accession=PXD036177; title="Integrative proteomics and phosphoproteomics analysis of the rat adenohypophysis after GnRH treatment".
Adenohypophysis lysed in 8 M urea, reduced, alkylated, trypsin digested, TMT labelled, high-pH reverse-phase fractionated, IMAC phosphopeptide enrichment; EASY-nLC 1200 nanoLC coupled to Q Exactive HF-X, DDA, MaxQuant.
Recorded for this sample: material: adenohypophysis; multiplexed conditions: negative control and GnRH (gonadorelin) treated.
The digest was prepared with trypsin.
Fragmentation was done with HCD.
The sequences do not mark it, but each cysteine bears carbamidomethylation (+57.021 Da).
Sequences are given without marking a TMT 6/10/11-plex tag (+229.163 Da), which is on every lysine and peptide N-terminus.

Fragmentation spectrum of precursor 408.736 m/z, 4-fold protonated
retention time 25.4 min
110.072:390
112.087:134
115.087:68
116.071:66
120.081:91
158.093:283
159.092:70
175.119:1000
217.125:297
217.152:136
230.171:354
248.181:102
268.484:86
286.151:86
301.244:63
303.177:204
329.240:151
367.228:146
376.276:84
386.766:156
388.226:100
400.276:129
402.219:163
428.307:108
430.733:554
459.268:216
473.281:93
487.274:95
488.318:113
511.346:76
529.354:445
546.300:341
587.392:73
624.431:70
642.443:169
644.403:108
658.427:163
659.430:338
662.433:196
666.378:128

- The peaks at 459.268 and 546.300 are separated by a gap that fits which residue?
  Gap of 87.032 observed, consistent with residue mass 87.032 for serine (S).

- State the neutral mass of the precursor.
  1630.915 Da, where the mass equals 4 times (m/z − 1.00728).

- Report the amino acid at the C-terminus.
  That is arginine (R).

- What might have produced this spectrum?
  #1 HLADHGLLSGVQR - 99%

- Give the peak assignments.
  immonium H 110.072 | immonium R-NH3 112.087 | y1-NH3 158.093 | y1 175.119 | intact tag 230.171 | b5 3+ 268.484 | y2-NH3 286.151 | y2 303.177 | b1 367.228 | b5 2+ 402.219 | b6 2+ 430.733 | y4 459.268 | b7 2+ 487.274 | y5 546.300 | b4 666.378

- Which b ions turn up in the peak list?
  b1, b4, b5, b6 and b7.